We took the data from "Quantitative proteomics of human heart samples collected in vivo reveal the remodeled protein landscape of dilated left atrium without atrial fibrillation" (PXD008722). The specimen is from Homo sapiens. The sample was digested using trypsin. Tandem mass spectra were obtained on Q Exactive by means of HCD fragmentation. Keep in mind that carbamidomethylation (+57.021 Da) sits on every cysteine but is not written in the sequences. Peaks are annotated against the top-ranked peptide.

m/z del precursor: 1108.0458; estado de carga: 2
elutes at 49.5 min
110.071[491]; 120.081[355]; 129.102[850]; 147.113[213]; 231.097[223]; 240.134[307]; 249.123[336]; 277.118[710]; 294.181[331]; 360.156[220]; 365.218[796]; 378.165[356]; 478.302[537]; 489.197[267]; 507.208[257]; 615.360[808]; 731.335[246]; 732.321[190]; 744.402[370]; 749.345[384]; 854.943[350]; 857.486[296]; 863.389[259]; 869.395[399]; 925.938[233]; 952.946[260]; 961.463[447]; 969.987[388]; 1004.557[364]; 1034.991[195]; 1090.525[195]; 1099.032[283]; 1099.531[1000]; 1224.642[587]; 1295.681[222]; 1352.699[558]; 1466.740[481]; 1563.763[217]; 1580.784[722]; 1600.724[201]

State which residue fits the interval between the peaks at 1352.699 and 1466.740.
Delta = 114.041; match: asparagine (N) (residue mass 114.043).

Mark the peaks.
147.113 → y1
294.181 → y2
365.218 → y3
478.302 → y4
615.360 → y5
744.402 → y6
857.486 → y7
1004.557 → y8
1224.642 → y10
1295.681 → y11
1352.699 → y12
1466.740 → y13
1580.784 → y14
854.943 → y15²⁺
969.987 → y17²⁺
277.118 → b2
378.165 → b3
507.208 → b4
749.345 → b6
863.389 → b7
1600.724 → b14
869.395 → b15²⁺
925.938 → b16²⁺
961.463 → b17²⁺
1034.991 → b18²⁺
129.102 → y1-H2O
1563.763 → y14-NH3
360.156 → b3-H2O
489.197 → b4-H2O
731.335 → b6-H2O
732.321 → b6-NH3
952.946 → b17-NH3²⁺
249.123 → a2
1099.032 → prec-H2O²⁺
1099.531 → prec-NH3²⁺
231.097 → internal ET
110.071 → imm H
120.081 → imm F

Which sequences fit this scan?
#1 FETEKNNGAGYFLEHLAFK	high, 99%

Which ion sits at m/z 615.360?
The annotation at m/z 615.360 is y5, which stands for the last 5 residues (HLAFK), charge 1+.